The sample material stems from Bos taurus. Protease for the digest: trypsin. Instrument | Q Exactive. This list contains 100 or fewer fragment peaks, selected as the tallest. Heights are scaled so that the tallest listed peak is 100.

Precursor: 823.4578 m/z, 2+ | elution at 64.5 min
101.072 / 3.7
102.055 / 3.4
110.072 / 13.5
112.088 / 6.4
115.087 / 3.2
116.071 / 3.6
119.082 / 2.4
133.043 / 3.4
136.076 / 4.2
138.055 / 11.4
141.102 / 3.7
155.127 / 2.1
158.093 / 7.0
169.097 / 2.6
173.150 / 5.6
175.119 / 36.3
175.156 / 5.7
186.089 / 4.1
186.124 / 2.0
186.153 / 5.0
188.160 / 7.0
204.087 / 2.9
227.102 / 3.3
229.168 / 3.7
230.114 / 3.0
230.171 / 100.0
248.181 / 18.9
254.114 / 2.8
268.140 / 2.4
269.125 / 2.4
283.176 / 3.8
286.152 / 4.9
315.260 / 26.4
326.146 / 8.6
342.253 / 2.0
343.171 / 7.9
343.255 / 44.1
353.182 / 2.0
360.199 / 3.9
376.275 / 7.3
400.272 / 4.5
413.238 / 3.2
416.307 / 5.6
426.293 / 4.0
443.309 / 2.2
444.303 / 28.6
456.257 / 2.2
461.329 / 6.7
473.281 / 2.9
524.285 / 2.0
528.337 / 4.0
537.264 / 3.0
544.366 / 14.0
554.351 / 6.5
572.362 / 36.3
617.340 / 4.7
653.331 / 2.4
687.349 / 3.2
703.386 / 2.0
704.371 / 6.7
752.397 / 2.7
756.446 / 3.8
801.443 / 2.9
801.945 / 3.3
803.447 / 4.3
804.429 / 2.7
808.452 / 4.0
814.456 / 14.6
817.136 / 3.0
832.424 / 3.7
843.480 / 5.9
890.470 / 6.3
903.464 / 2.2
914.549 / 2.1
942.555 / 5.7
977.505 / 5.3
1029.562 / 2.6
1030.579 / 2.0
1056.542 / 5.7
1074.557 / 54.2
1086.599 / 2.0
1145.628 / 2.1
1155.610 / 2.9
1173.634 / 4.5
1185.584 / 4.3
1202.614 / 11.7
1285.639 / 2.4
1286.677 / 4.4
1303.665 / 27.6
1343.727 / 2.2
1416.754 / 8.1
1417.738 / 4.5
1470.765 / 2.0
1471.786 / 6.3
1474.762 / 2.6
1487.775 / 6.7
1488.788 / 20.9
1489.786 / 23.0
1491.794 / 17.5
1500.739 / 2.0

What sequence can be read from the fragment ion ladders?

Neutral precursor mass: 1644.901 Da, from m/z 823.4578 at charge 2+.

y-ion ladder, read starting at the C-terminus, from H2O plus a proton (19.018):
y1 175.119: +156.101 = R
y3 360.199: +185.080 = a gap that could be A + N, or G + Q
y4 473.281: +113.082 = L/I
y6 617.340: +144.059 = a gap that could be G + S
y7 704.371: +87.031 = S
y8 803.447: +99.076 = V
y9 890.470: +87.023 = S
y10 977.505: +87.035 = S
y11 1074.557: +97.052 = P
y12 1202.614: +128.057 = Q
y13 1303.665: +101.051 = T
Delta mass, final y ion to intact peptide (MH+): 342.24 = L/I with the terminal +229.16

b series, reading in from the N-terminus, initial value a proton (1.007):
b1 343.255: +342.248 = L/I with the terminal +229.16
b2 444.303: +101.048 = T
b3 572.362: +128.059 = Q
b5 756.446: +184.084 = a gap that could be P + S
b6 843.480: +87.034 = S
b7 942.555: +99.075 = V
b9 1086.599: +144.044 = a gap that could be G + S
b10 1173.634: +87.035 = S
b12 1343.727: +170.093 = a gap that could be A + V, or G + L/I
b13 1471.786: +128.059 = Q
From the last b ion to the whole peptide (MH+ - H2O): 156.11 = R

Between the cleavages of b 1086.599 and y 617.340, by the precursor mass: 57.02 = G
Between the cleavages of b 1343.727 and y 360.199, by the precursor mass: 57.01 = G

The peptide assignment is [TMT6plex]-LTQPSSVSGSLGQR, for which the calculated mass is 1644.900 Da. These steps cannot tell L from I.

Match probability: 99%
Interpreted peaks: tag ion (230.171) | y(11) (1074.557) | b(1) (343.255) | y(1) (175.119) | b(3) (572.362) | b(2) (444.303) | y(13) (1303.665) | a(1) (315.260) | parent-H2O++ (814.456) | a(3) (544.366) | y(12) (1202.614) | y(3)-NH3 (343.171) | y(1)-NH3 (158.093) | y(7) (704.371) | b(3)-H2O (554.351) | immonium R-NH3 (112.088) | b(13) (1471.786) | y(9) (890.470) | b(6) (843.480) | b(7) (942.555) | y(11)-H2O (1056.542) | a(2) (416.307) | y(10) (977.505) | y(2)-NH3 (286.152) | y(6) (617.340) | b(10) (1173.634) | y(8) (803.447) | y(12)-NH3 (1185.584) | int GQ (186.089) | b(2)-H2O (426.293) | y(3) (360.199) | b(5) (756.446) | immonium Q (101.072) | y(7)-NH3 (687.349) | int TQ (230.114) | y(4) (473.281) | y(13)-H2O (1285.639) | y(4)-NH3 (456.257) | b(12) (1343.727) | a(7) (914.549) | b(9) (1086.599)